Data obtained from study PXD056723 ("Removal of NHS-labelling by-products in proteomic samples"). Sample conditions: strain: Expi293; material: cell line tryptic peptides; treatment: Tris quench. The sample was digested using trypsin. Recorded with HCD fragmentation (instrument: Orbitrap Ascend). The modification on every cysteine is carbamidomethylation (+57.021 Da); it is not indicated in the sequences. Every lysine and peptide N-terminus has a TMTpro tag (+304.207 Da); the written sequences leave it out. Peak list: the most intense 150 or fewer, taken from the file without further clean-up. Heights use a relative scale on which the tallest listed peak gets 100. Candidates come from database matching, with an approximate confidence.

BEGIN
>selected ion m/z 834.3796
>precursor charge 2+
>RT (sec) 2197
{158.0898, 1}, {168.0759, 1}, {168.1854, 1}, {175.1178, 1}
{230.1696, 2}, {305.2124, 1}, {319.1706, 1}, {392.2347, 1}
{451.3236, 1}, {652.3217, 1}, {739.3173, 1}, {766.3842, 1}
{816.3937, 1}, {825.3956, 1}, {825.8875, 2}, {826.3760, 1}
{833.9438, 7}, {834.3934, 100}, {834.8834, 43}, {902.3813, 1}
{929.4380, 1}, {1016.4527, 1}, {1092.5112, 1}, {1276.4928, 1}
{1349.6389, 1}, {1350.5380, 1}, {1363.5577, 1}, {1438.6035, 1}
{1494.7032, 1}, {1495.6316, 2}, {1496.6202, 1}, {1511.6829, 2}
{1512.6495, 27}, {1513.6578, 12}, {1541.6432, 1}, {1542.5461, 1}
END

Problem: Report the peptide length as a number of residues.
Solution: Residues: 11.

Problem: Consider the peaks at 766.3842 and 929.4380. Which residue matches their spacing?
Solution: The observed gap, 163.0538, agrees with the residue mass of tyrosine (Y), 163.0633.

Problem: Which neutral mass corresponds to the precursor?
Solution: 1666.745 Da; that is (m/z − 1.00728) times 2.

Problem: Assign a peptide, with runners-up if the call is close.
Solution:
- SMENYYQESGR - high

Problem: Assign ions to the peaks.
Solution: y1 at 175.1178; y3 at 319.1706; y8 at 1016.4527; b3 at 652.3217; b4 at 766.3842; b5 at 929.4380; b6 at 1092.5112; y1-17 at 158.0898; precursor-18(2+) at 825.3956; precursor-17(2+) at 825.8875; precursor(2+) at 834.3934; tag ion at 305.2124

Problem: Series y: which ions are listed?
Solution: y1, y3 and y8.

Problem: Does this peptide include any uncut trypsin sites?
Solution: Missed sites: 0.

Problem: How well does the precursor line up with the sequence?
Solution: Referenced to the computed m/z of 834.3864, the error is -8.1 ppm.

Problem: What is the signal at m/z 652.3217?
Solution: What appears at m/z 652.3217 is b3, namely the first 3 residues (SME), charge 1+.